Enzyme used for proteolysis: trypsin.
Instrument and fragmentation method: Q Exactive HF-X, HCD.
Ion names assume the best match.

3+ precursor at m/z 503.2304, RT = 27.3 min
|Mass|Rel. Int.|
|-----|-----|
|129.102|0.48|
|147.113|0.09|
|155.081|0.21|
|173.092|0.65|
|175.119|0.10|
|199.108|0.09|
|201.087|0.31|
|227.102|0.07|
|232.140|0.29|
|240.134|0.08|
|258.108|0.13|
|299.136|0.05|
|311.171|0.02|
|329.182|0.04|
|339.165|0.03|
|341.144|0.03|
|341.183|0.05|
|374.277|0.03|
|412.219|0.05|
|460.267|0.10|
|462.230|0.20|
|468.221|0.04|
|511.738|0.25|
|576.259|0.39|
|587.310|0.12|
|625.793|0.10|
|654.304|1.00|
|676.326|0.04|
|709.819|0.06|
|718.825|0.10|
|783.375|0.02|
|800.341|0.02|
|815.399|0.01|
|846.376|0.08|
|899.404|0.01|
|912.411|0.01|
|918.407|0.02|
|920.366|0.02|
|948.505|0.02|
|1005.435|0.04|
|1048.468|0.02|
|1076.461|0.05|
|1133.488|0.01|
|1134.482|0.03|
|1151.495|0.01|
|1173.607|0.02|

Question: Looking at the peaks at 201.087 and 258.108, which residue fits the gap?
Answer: The spacing of 57.021 matches glycine (G), whose residue mass is 57.021.

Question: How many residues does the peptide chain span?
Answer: It has 14 residues.

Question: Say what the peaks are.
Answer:
- 175.119: y1
- 232.140: y2
- 462.230: y4
- 676.326: y6
- 468.221: y8^2
- 511.738: y9^2
- 576.259: y10^2
- 625.793: y11^2
- 654.304: y12^2
- 718.825: y13^2
- 201.087: b2
- 258.108: b3
- 815.399: y7-17
- 918.407: y8-17
- 1005.435: y9-17
- 1134.482: y10-17
- 709.819: y13-18^2
- 339.165: b4-18
- 173.092: a2

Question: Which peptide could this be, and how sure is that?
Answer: AEGVESCRVDTEGR
Reliability: high
Alternatives: nothing close

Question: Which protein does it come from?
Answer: Sal-like protein 4 (Sall4, Q8BX22), residues 817 to 830.

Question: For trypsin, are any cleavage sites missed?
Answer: 1, on the C-terminal side of R8.

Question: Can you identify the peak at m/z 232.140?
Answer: Ion y2 is the peak at m/z 232.140: the last 2 residues (GR), charge 1+.

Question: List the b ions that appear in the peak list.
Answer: b2 and b3.